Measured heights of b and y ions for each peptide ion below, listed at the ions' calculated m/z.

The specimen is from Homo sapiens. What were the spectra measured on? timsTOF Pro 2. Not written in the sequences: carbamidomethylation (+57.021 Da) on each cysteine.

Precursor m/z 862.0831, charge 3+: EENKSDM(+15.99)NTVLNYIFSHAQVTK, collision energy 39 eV
248.160 35 y2
259.092 37 b2
373.135 11 b3
459.246 36 y8^2
475.287 28 y4
501.230 28 b4
515.788 34 y9^2
533.211 40 b9^2
546.325 100 y5
582.745 25 b10^2
588.262 28 b5
597.319 29 y10^2
654.341 29 y11^2
683.383 44 y6
696.309 36 b12^2
703.289 27 b6
710.883 44 y12^2
770.416 19 y7
777.841 88 b13^2
810.941 21 y14^2
917.484 54 y8
941.480 33 y16^2
964.368 19 b8
1019.962 38 b17^2
1030.568 28 y9
1055.481 11 b18^2
1065.415 28 b9
1119.510 22 b19^2
1164.484 47 b10
1169.044 31 b20^2
1193.631 23 y10
1219.568 34 b21^2
1307.674 13 y11
1391.611 7 b12
1420.758 9 y12

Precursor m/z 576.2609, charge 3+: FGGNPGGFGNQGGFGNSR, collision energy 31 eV
376.162 60 b4
376.194 87 y3
433.215 100 y4
530.236 60 b6
580.284 74 y5
587.257 39 b7
637.305 70 y6
676.311 59 y14^2
694.327 79 y7
734.326 57 b8
791.347 39 b9
822.385 41 y8
993.450 26 y10
1033.449 42 b11
1147.492 29 b13

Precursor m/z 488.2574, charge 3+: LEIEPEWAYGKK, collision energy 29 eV
243.134 50 b2
275.208 25 y2
283.668 53 y5^2
332.229 55 y3
356.218 39 b3
376.708 18 y6^2
485.261 38 b4
489.756 100 y8^2
495.293 68 y4
566.330 53 y5
582.313 27 b5
610.819 31 y10^2
675.340 31 y11^2
711.356 18 b6
752.409 66 y6
881.452 20 y7
978.504 81 y8
1107.547 17 y9

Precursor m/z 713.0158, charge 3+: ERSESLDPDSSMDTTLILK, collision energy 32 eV
486.365 59 y4
502.226 41 b4
511.284 31 y9^2
554.800 53 y10^2
558.744 28 b10^2
589.258 27 b5
602.260 57 b11^2
660.839 48 y12^2
688.460 37 y6
702.342 42 b6
718.353 51 y13^2
725.294 21 b13^2
803.487 22 y7
817.369 100 b7
818.411 32 y15^2
826.341 58 b15^2
882.932 40 y16^2
934.528 29 y8
995.967 30 b18^2
1021.560 20 y9
1029.448 44 b9
1108.592 30 y10
1116.480 23 b10
1203.512 19 b11
1320.672 34 y12

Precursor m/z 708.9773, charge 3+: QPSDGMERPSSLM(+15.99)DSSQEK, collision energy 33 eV
491.246 81 y4
578.278 61 y5
612.774 82 y11^2
690.825 98 y12^2
693.305 48 y6
755.346 100 y13^2
840.340 54 y7
849.377 85 y15^2
906.891 81 y16^2
1224.541 39 y11

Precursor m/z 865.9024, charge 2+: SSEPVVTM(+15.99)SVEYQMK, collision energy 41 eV
278.153 34 y2
304.114 30 b3
401.167 30 b4
406.212 14 y3
500.235 100 b5
569.275 28 y4
599.304 47 b6
698.318 24 y5
700.351 18 b7
797.386 37 y6
847.387 47 b8
884.418 42 y7
1031.454 19 y8
1132.501 29 y9
1231.570 23 y10
1427.691 20 y12